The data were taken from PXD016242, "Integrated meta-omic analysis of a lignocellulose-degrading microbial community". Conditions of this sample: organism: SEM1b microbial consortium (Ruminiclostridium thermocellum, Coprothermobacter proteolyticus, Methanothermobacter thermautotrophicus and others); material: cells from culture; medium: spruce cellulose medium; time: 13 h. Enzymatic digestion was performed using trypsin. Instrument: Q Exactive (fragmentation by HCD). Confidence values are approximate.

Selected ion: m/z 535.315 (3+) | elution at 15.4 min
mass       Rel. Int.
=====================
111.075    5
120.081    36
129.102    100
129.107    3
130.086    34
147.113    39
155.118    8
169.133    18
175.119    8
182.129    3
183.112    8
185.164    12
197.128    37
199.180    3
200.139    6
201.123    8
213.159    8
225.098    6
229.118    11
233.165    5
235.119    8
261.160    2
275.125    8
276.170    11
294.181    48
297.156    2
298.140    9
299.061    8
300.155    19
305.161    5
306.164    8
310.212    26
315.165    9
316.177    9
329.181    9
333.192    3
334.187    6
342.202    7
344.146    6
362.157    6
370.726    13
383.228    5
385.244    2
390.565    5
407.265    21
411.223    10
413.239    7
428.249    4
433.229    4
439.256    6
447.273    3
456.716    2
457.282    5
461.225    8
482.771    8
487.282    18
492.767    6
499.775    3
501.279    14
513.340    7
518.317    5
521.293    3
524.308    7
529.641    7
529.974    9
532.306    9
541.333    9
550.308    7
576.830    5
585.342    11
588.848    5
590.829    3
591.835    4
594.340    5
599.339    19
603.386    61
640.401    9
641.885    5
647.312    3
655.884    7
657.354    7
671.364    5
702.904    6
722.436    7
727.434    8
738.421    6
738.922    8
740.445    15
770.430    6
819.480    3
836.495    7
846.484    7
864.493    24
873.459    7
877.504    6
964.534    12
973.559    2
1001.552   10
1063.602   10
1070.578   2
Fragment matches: y1 at 147.113 | y2 at 294.181 | y3 at 407.265 | y5 at 603.386 | y6 at 740.445 | y6++ at 370.726 | y7 at 877.504 | y7++ at 439.256 | y8 at 964.534 | y8++ at 482.771 | y9 at 1063.602 | y9++ at 532.306 | y10++ at 588.848 | y12++ at 702.904 | y13++ at 738.421 | b2 at 200.139 | b3 at 315.165 | b4 at 428.249 | b5 at 541.333 | b6 at 640.401 | b7 at 727.434 | b8 at 864.493 | b9 at 1001.552 | b9++ at 501.279 | b11++ at 599.339 | b12++ at 655.884 | y1-H2O at 129.102 | y1-NH3 at 130.086 | y2-H2O at 276.170 | b2-H2O at 182.129 | b2-NH3 at 183.112 | b3-H2O at 297.156 | b3-NH3 at 298.140 | b4-NH3 at 411.223 | b5-NH3 at 524.308 | b8-H2O at 846.484 | b9-NH3++ at 492.767 | b11-NH3++ at 590.829 | a5 at 513.340 | a8 at 836.495 | a9 at 973.559 | parent-NH3+++ at 529.641 | int PV-CO at 169.133 | int IV-CO at 185.164 | int PV at 197.128 | int DL-CO at 201.123 | int IV at 213.159 | int SH at 225.098 | int DL at 229.118 | int IF-CO at 233.165 | int HP at 235.119 | int IF at 261.160 | int HH at 275.125 | int ADL at 300.155 | int PVI at 310.212 | int HPV at 334.187 | int DLI at 342.202 | int SHH-H2O at 344.146 | int SHH at 362.157 | int ADLI at 413.239 | int HPVI at 447.273 | int PVIF at 457.282 | int VSHH at 461.225 | imm(F) at 120.081 | parent-NH3+++ iso1 at 529.974 | y13++ iso1 at 738.922
Candidates, best first:
1) KADLIVSHHPVIFK	99%
Chemical formula: C76H122N20O18
Monoisotopic mass: 1602.9246 Da
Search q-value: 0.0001
From protein: GTP cyclohydrolase 1 type 2 homolog (Cthe_0892, A3DDU7)
Residues whose order the peaks leave open: P10-V11